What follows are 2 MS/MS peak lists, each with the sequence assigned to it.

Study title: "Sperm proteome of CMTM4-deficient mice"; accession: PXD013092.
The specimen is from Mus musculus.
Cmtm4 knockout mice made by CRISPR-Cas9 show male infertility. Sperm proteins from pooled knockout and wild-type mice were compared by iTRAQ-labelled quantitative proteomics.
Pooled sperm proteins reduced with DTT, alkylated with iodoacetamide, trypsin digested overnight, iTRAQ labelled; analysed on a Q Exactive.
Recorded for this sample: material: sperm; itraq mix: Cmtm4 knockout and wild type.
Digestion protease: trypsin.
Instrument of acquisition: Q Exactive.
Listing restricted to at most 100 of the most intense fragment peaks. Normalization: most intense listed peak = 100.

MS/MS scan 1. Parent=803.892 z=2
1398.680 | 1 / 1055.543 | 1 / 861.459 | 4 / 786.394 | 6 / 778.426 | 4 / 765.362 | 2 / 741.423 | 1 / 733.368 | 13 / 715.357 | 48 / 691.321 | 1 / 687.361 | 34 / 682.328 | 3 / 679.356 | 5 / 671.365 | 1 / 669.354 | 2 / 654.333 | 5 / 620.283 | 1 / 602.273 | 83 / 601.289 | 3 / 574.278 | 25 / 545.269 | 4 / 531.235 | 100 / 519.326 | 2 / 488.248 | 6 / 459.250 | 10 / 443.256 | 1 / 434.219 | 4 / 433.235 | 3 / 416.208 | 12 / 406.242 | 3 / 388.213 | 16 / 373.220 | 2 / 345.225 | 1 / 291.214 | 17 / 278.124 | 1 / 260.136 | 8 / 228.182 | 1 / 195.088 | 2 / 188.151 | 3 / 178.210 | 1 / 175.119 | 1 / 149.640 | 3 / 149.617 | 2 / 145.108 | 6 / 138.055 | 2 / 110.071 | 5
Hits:
- [+144.1021]-DIDGHM[+15.9949]VC[+57.0215]LDK[+144.1021] [highly likely]
PTMs: an iTRAQ 4-plex tag on the N-terminus, oxidation on M6, carbamidomethylation on C8 and an iTRAQ 4-plex tag on K11 | Matched intensity: 17% | Cleavages seen: 10 of 10 | Source protein: Phospholipid hydroperoxide glutathione peroxidase GPX4 (Gpx4, O70325) | Observed mass: 1605.769 Da
Peak identities: immonium H (110.071), intact tag (145.108), b1 (260.136), y1 (291.214), a2 (345.225), b2 (373.220), y2 (406.242), b3 (488.248), y3 (519.326), b4 (545.269), a5 (654.333), y4 (679.356), b5 (682.328), b6-CH4SO (765.362), y5 (778.426), y6-CH4SO (861.459), y8-CH4SO (1055.543)

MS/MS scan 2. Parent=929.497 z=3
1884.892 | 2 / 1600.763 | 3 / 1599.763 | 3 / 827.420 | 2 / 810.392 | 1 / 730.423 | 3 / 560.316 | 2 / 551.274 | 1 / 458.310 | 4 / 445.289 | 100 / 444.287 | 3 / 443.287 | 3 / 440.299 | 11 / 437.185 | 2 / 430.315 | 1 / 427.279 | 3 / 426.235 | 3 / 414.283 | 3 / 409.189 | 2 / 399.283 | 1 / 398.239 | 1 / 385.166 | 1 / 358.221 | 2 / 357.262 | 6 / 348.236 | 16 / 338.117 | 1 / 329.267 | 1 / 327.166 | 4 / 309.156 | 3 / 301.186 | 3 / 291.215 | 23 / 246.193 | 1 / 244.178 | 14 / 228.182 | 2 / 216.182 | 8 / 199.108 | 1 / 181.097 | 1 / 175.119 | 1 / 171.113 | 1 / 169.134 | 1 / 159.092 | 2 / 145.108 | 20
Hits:
- [+144.1021]-VLTPTQVMNRPSSISWDGLDPGK[+144.1021] [highly likely]
PTMs: an iTRAQ 4-plex tag on the N-terminus and an iTRAQ 4-plex tag on K23 | Matched intensity: 86% | Cleavages seen: 8 of 22 | Source protein: Phosphatidylethanolamine-binding protein 1 (Pebp1, P70296) | Observed mass: 2785.469 Da
Peak identities: intact tag (145.108), immonium W (159.092), internal GL (171.113), internal TP-H2O (181.097), internal TP (199.108), a1 (216.182), b1 (244.178), y1 (291.215), internal PTQ-H2O (309.156), internal PTQ (327.166), a2 (329.267), y2 (348.236), b2 (357.262), internal PTQV (426.235), y3-H2O (427.279), a3 (430.315), b3-H2O (440.299), y3 (445.289), b3 (458.310), y9-NH3^2 (551.274), y4 (560.316), y6 (730.423)